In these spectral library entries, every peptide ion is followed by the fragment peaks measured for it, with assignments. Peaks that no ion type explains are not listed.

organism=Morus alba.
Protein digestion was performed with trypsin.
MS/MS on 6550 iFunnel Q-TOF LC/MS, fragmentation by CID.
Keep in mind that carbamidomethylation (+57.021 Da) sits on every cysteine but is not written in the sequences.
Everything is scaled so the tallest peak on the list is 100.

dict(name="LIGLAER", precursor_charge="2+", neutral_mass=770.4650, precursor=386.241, ms2=[(86.096, 61, "imm(L/I)"), (175.117, 6, "y1"), (199.179, 82, "a2"), (227.174, 47, "b2"), (287.137, 3, "y2-NH3"), (329.696, 4, "y6++"), (375.197, 8, "y3"), (545.302, 100, "y5"), (658.384, 13, "y6")])
How sure: 0.90

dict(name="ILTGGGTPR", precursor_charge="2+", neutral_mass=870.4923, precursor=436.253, ms2=[(86.095, 100, "imm(L/I)"), (199.179, 63, "a2"), (215.137, 6, "internal LT"), (227.173, 20, "b2"), (314.167, 6, "y7-H2O++"), (323.170, 10, "y7++"), (427.245, 29, "precursor-H2O++"), (430.242, 9, "y4"), (544.279, 8, "y6"), (645.325, 53, "y7"), (758.414, 7, "y8")])
How sure: 0.95

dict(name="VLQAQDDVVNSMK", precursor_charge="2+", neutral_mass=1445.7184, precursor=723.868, ms2=[(86.095, 100, "imm(L/I)"), (185.163, 83, "a2"), (213.163, 50, "b2"), (328.159, 15, "internal QAQ"), (341.218, 70, "b3"), (365.182, 30, "y3"), (412.249, 15, "b4"), (462.196, 15, "y4-NH3"), (522.300, 15, "b5-H2O"), (608.781, 22, "y11-H2O++"), (609.282, 72, "y11-NH3++"), (617.790, 62, "y11++"), (715.348, 31, "precursor-NH3++"), (792.382, 21, "y7"), (907.417, 51, "y8"), (968.497, 23, "b9"), (1035.478, 49, "y9"), (1106.514, 83, "y10")])
How sure: 0.99